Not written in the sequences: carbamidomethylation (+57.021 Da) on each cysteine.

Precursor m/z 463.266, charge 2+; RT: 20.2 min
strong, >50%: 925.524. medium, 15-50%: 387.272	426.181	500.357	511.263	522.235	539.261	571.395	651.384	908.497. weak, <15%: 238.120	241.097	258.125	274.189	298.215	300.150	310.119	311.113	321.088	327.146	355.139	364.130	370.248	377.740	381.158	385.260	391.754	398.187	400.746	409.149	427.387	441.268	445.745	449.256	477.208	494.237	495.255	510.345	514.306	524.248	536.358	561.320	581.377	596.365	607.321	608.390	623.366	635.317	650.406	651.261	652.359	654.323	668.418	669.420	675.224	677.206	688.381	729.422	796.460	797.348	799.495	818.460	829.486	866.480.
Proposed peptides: unassigned

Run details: Species: Homo sapiens. The protein sample was treated with trypsin for digestion. Source instrument: maXis.